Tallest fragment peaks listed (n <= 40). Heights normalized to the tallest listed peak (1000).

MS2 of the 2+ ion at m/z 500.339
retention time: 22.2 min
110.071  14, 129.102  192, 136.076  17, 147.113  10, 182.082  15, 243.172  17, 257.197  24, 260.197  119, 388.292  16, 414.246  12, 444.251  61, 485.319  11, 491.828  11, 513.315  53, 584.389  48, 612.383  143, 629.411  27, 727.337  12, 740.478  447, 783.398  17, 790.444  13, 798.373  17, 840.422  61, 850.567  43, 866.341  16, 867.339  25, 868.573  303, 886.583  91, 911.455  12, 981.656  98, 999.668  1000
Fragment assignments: 260.197 is y_2 +KI, 388.292 is y_3 +K, 414.246 is b_4, 513.315 is b_5 +V, 612.383 is b_6 +V, 740.478 is b_7 +K, 868.573 is b_8 +K, 243.172 is y_2-17, 850.567 is b_8-18, 485.319 is a_5, 584.389 is a_6, 491.828 is parent-17^2, 999.668 is parent
Ranked matches:
1. SRAVVVKKI - high
PTMs: none | Calculated monoisotopic mass: 998.6600 Da | Explained intensity: 76% | Bond coverage: 5 of 8 | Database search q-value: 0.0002 | From protein: Keratin, type II cytoskeletal 8 (KRT8, P05787) | Organism: Homo sapiens

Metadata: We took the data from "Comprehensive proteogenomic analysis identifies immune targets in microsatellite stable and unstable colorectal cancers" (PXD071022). Derived from Homo sapiens. Recorded for this sample: material: primary tumor tissue (colon); clinical group: colorectal adenocarcinoma; extract: HLA class I peptides (W6/32 immunoprecipitation). Digestion protocol: none (no protease). Instrument used: Orbitrap Ascend.